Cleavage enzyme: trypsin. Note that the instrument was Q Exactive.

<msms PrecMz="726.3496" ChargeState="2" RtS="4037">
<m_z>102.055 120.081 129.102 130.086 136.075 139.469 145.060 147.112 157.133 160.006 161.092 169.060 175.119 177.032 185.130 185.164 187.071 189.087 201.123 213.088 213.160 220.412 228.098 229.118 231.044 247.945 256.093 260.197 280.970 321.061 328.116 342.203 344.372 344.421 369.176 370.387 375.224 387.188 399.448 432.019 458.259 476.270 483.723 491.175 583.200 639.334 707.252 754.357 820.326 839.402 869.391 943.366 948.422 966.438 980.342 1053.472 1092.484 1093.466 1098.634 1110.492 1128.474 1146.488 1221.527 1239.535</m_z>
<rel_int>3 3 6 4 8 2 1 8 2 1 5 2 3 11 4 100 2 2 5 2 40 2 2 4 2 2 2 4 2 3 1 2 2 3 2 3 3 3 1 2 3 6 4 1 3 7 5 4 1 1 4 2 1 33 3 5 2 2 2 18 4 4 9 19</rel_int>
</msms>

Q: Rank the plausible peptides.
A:
  LVEGSPDDYTDIK, 99%

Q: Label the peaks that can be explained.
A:
147.112 y1 +K
260.197 y2 +I
375.224 y3 +D
476.270 y4 +T
639.334 y5 +Y
754.357 y6 +D
869.391 y7 +D
966.438 y8 +P
483.723 y8^2
1053.472 y9 +S
1110.492 y10 +G
1239.535 y11 +E
213.160 b2 +LV
342.203 b3 +E
129.102 y1-H2O
130.086 y1-NH3
458.259 y4-H2O
369.176 y6-NH3^2
948.422 y8-H2O
1092.484 y10-H2O
1093.466 y10-NH3
1221.527 y11-H2O
185.164 a2
145.060 int. GS
169.060 int. EG-H2O
187.071 int. EG
201.123 int. VE-CO
213.088 int. PD
229.118 int. VE
328.116 int. PDD
491.175 int. PDDY
707.252 int. PDDYTD
102.055 Imm-E
136.075 Imm-Y

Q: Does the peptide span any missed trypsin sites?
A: None were missed.

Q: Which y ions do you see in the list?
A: y1, y2, y3, y4, y5, y6, y7, y8, y9, y10 and y11.

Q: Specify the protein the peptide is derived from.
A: DNA polymerase (2, P03680, Bacillus phage), residues 513 to 525.

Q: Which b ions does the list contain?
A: b2 and b3.